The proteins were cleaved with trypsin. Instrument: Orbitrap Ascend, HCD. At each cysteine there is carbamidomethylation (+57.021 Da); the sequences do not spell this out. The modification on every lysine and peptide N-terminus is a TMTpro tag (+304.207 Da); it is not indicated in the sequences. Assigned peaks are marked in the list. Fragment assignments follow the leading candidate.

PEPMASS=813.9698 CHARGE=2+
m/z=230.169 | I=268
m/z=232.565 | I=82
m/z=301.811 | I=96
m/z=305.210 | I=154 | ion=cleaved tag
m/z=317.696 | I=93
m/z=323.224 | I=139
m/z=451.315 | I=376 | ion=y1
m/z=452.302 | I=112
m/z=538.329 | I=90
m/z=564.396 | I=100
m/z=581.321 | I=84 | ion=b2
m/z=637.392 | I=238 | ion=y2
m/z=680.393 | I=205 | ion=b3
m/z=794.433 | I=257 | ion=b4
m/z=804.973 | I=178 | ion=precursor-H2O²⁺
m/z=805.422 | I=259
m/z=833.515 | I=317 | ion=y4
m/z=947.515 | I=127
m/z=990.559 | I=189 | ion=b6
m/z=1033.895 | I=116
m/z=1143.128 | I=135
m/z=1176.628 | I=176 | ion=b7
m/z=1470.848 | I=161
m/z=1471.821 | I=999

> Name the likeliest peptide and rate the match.
FEVNPVWK (prob. 99%)

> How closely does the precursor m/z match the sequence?
-10.8 ppm, based on a calculated m/z of 813.9786.

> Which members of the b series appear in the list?
b2, b3, b4, b6 and b7.

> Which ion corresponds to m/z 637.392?
The annotation at m/z 637.392 is y2, which stands for the last 2 residues (WK), charge 1+.

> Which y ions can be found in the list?
y1, y2 and y4.